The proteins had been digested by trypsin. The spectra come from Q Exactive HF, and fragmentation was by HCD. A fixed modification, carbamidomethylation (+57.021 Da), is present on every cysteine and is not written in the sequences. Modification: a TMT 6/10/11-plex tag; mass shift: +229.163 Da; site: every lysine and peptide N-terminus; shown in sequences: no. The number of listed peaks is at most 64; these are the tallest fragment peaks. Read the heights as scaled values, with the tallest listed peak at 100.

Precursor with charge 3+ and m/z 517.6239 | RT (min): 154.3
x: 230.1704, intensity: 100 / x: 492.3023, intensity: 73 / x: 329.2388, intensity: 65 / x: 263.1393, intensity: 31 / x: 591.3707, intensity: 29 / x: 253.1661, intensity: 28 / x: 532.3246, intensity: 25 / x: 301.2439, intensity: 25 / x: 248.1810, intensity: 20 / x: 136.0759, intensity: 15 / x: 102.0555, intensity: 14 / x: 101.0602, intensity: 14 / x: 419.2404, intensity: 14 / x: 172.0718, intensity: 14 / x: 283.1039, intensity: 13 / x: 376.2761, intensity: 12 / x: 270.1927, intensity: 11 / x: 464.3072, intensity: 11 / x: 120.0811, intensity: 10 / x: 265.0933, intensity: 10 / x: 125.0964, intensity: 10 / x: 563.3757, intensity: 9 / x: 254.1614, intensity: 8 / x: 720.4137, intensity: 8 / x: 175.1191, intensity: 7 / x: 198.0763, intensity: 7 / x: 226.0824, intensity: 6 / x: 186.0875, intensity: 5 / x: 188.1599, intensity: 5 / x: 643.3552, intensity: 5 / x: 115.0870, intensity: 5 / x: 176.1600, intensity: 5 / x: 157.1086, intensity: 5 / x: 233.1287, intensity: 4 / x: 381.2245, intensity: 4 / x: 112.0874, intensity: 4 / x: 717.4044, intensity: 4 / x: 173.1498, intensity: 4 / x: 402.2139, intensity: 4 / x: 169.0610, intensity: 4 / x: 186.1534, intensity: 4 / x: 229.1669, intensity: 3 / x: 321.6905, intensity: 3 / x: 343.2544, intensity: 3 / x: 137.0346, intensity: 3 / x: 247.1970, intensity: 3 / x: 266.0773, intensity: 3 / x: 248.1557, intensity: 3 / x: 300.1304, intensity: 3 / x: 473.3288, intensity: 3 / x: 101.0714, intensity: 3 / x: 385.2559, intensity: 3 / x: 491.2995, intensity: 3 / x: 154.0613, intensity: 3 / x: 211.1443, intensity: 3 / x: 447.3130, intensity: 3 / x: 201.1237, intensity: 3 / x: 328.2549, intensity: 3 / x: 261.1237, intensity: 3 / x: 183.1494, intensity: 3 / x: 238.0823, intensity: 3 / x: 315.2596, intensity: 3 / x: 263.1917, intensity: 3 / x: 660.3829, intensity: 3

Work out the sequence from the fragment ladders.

At charge 3+, a precursor m/z of 517.6239 gives a neutral mass of 1549.850 Da.

The y series goes from the C-terminus, and its starting value is water plus a proton (19.018):
y2 263.1393: +244.1215 = a gap that could be F + P, or L/I + M
y3 419.2404: +156.1011 = R
y4 532.3246: +113.0842 = L/I
y5 660.3829: +128.0583 = Q
y6 717.4044: +57.0215 = G
Whole peptide (MH+) minus the last y ion: 833.45 = a gap, left open

The b-ion series, read from the N-terminus, with a start of 1.007 (one proton):
b1 329.2388: +328.2315 = V with the terminal +229.16
b2 492.3023: +163.0635 = Y
b3 591.3707: +99.0684 = V
b4 720.4137: +129.0430 = E

Between the cleavages of b 720.4137 and y 717.4044, by the precursor mass: 114.05 = N

So far the sequence reads VYVENGQLR{244.1215}, with masses in place of the unread parts. Mass does not tell L from I, so L stands for either.

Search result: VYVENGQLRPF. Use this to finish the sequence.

244.1215 = PF (calculated 244.121)
Peptide mass: 1549.846 Da (calculated).

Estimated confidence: 99%
Fragment ions:
263.1393	y2
419.2404	y3
532.3246	y4
660.3829	y5
717.4044	y6
329.2388	b1
492.3023	b2
591.3707	b3
720.4137	b4
402.2139	y3-NH3
643.3552	y5-NH3
301.2439	a1
464.3072	a2
563.3757	a3
172.0718	int. NG
186.0875	int. GQ
254.1614	int. RP
270.1927	int. LR
300.1304	int. NGQ
101.0714	imm. Q
102.0555	imm. E
112.0874	imm. R-NH3
120.0811	imm. F
136.0759	imm. Y
230.1704	intact tag